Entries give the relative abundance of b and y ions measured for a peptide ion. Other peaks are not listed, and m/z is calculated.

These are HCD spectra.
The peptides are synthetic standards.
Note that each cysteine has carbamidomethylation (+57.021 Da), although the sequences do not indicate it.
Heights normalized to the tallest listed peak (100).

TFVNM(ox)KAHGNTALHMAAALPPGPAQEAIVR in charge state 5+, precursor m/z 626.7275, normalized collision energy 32
175.119 56 y1+
249.123 37 b2+
274.187 15 y2+
348.192 6 b3+
387.271 14 y3+
442.253 47 y8++
458.309 44 y4+
462.235 7 b4+
519.291 11 y10++
557.269 15 b15+++
567.817 47 y11++
580.948 35 b16+++
587.351 61 y5+
604.628 67 b17+++
609.290 15 b11++
628.307 100 b18+++
666.001 17 b19+++
715.410 78 y6+
737.365 8 b6+
786.447 42 y7+
883.500 21 y8+
906.438 15 b17++
940.521 30 y9+
941.956 55 b18++
998.498 47 b19++
1037.574 29 y10+

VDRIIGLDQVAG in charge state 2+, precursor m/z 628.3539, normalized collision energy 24
147.076 24 y2+
215.103 1 b2+
246.145 11 y3+
371.204 2 b3+
374.203 4 y4+
384.242 1 b7++
441.756 8 b8++
484.288 8 b4+
489.230 7 y5+
505.785 100 b9++
555.319 80 b10++
590.838 28 b11++
597.372 30 b5+
602.314 1 y6+
654.393 5 b6+
659.336 7 y7+
767.477 33 b7+
772.420 3 y8+
882.504 14 b8+
1010.563 80 b9+
1109.631 26 b10+

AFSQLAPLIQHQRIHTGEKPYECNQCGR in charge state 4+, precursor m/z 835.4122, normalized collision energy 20
219.113 22 b2+
306.145 5 b3+
434.203 9 b4+
533.561 3 y13+++
547.287 20 b5+
592.235 4 y9++
618.325 21 b6+
800.034 7 y19+++
837.729 6 y20+++
907.775 100 y22+++
931.454 78 y23+++
969.148 33 y24+++
1011.835 7 y25+++
1040.845 29 y26+++
1183.462 4 y9+

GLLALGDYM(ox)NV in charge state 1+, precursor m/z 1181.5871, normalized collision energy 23
284.197 4 b3+
355.234 17 b4+
379.165 16 y3+
468.318 15 b5+
525.340 6 b6+
542.228 36 y4+
640.366 28 b7+
657.255 15 y5+
714.276 80 y6+
803.430 65 b8+
827.360 100 y7+
898.398 80 y8+
950.465 67 b9+
1011.482 40 y9+
1064.508 43 b10+

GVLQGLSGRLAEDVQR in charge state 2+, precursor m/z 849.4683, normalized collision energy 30
157.097 4 b2+
175.119 35 y1+
303.178 4 y2+
402.246 100 y3+
517.273 27 y4+
717.353 4 y6+
830.437 7 y7+
868.500 5 b9+
1181.664 21 b12+
1296.691 84 b13+
1395.759 6 b14+
1523.818 15 b15+

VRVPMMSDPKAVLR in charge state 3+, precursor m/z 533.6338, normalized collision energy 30
175.119 7 y1+
226.653 1 b4++
256.177 1 b2+
288.203 4 y2+
293.705 3 y5++
342.232 100 y6++
355.245 2 b3+
387.271 8 y3+
399.745 1 y7++
458.309 27 y4+
508.781 1 y9++
583.338 7 b5+
586.404 11 y5+
606.815 1 b11++
622.828 2 y11++
656.349 1 b12++
672.362 1 y12++
683.456 6 y6+
714.379 3 b6+
798.483 1 y7+
801.411 1 b7+
885.515 2 y8+
916.438 54 b8+

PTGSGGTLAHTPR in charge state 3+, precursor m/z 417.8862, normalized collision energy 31
175.119 20 y1+
199.108 27 b2+
255.643 36 y4++
272.172 53 y2+
291.161 14 y5++
343.161 2 b4+
347.703 10 y6++
373.219 59 y3+
398.227 9 y7++
426.738 14 y8++
440.220 4 b10++
455.249 38 y9++
457.204 3 b6+
498.765 45 y10++
510.278 94 y4+
527.275 84 y11++
558.252 14 b7+
577.799 76 y12++
581.315 100 y5+
671.336 7 b8+
694.399 39 y6+
742.373 4 b9+
795.447 16 y7+
852.469 15 y8+
909.490 25 y9+
996.522 13 y10+
1053.544 3 y11+

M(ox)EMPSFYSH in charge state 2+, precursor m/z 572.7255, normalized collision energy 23
156.077 86 y1+
243.109 8 y2+
277.085 43 b2+
369.166 6 y6++
406.172 7 y3+
408.126 42 b3+
640.273 6 y5+
737.325 100 y6+
868.366 25 y7+
997.408 6 y8+

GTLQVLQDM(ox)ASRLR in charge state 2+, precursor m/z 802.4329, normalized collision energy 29
175.119 74 y1+
288.203 12 y2+
400.219 27 b4+
499.287 40 b5+
612.372 24 b6+
749.409 100 y6+
773.922 29 y13++
855.457 35 b8+
992.494 11 y8+
1316.663 9 b12+
1429.747 9 b13+